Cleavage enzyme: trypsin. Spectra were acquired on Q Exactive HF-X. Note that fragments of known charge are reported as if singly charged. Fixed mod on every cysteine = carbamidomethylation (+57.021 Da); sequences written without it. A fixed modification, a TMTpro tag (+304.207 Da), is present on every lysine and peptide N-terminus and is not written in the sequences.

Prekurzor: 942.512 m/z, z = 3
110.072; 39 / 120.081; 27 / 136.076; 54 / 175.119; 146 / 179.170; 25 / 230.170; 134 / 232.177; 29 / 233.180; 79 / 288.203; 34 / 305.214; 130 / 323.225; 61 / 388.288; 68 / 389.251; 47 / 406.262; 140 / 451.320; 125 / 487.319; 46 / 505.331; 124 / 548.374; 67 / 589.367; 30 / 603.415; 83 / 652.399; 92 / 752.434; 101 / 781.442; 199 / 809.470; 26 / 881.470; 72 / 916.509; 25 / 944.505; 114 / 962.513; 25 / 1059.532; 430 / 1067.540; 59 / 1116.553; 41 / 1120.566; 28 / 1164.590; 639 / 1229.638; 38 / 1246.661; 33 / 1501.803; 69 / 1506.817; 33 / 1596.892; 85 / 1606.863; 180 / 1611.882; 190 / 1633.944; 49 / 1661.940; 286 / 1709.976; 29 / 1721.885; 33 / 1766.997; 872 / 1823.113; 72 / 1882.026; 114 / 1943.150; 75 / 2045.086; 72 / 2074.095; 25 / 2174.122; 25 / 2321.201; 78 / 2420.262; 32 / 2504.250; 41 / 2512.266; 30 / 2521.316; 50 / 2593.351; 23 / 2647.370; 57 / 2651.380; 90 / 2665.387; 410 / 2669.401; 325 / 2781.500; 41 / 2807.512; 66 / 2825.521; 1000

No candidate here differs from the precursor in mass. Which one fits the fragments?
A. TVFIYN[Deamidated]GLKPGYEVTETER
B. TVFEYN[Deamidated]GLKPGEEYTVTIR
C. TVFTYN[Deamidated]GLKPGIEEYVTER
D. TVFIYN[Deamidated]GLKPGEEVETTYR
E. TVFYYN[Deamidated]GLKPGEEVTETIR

The peptide is TVFEYN[Deamidated]GLKPGEEYTVTIR (B).

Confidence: 99%
Assigned peaks: 2825.521 [p+] | 1766.997 [y13+] | 1164.590 [y10+] | 1059.532 [b6+] | 1661.940 [b9+] | 781.442 [b4+] | 175.119 [y1+] | 406.262 [b1+] | 305.214 [tag ion] | 505.331 [b2+] | 944.505 [b5+] | 1882.026 [y14+] | 752.434 [y6+] | 652.399 [b3+] | 1596.892 [y11+] | 603.415 [int. GLK] | 2321.201 [y17+] | 881.470 [y7+] | 2045.086 [y15+] | 1067.540 [y9+] | 136.076 [Imm-Y] | 2521.316 [b17-NH3+] | 1633.944 [a9+] | 389.251 [y3+] | 487.319 [b2-H2O+] | 1116.553 [b7+] | 1229.638 [b8+] | 288.203 [y2+] | 2420.262 [y18+] | 589.367 [y5+] | 1709.976 [y12+] | 120.081 [Imm-F] | 2074.095 [b13+] | 2174.122 [y16+] | 916.509 [a5+]